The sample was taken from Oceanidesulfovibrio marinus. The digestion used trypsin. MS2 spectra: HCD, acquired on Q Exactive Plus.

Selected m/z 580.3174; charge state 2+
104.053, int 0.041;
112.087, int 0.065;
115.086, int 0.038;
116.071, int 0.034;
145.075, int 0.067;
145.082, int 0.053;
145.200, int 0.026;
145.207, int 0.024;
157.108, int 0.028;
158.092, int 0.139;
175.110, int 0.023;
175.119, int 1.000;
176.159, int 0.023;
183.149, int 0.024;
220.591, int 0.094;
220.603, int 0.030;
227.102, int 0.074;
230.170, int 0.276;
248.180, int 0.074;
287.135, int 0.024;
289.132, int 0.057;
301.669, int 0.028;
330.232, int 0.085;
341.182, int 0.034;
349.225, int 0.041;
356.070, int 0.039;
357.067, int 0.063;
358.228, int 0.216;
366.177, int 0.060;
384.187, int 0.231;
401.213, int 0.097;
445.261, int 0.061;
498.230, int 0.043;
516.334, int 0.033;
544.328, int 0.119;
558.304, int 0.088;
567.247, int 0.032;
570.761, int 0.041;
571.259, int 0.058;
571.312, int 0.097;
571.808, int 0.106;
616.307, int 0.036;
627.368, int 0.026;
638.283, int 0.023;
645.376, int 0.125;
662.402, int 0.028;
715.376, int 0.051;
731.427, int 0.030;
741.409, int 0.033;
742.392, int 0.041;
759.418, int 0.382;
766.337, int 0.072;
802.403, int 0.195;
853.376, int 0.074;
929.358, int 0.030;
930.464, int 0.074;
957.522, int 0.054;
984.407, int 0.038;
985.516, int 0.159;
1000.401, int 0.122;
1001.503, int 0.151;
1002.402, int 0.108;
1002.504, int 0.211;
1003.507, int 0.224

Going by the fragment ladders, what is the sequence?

The precursor has m/z 580.3174 and charge 2+, which gives a neutral mass of 1158.620 Da.

y series, reading in from the C-terminus, initial value water plus a proton (19.018):
y1 175.119: +156.101 = R
y3 401.213: +226.094 = a gap that may be E + P (this step gives no order)
y5 616.307: +215.094 = a gap that may be N + T, or Q + S (this step gives no order)
y6 715.376: +99.069 = V
y7 802.403: +87.027 = S
From the final y ion to the whole peptide (MH+): 357.22 = Q with the terminal +229.16

b series, read from the N-terminus, beginning at a proton (1.007):
b1 358.228: +357.221 = Q with the terminal +229.16
b2 445.261: +87.033 = S
b3 544.328: +99.067 = V
b4 645.376: +101.048 = T
b5 759.418: +114.042 = N
b7 985.516: +226.098 = a gap that may be E + P (this step gives no order)
From the end of the b ladder to the whole peptide (MH+, less water): 156.10 = R

Result: [TMT6plex]-QSVTN[gap 226.098]R, incomplete where a mass is shown.

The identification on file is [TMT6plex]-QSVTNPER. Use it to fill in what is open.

The gap of 226.098 is PE, calculated 226.095.
Whole peptide: calculated 1158.620 Da, measured 1158.620.

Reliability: 99%
Ions assigned: 112.087 -> Imm-R-NH3 | 157.108 -> y(1)-H2O | 158.092 -> y(1)-NH3 | 175.119 -> y(1) | 227.102 -> internal PE | 230.170 -> tag ion | 287.135 -> y(2)-NH3 | 330.232 -> a(1) | 358.228 -> b(1) | 384.187 -> y(3)-NH3 | 401.213 -> y(3) | 445.261 -> b(2) | 498.230 -> y(4)-NH3 | 516.334 -> a(3) | 544.328 -> b(3) | 571.312 -> parent-H2O^2+ | 571.808 -> parent-NH3^2+ | 616.307 -> y(5) | 627.368 -> b(4)-H2O | 645.376 -> b(4) | 715.376 -> y(6) | 731.427 -> a(5) | 741.409 -> b(5)-H2O | 742.392 -> b(5)-NH3 | 759.418 -> b(5) | 802.403 -> y(7) | 957.522 -> a(7) | 985.516 -> b(7)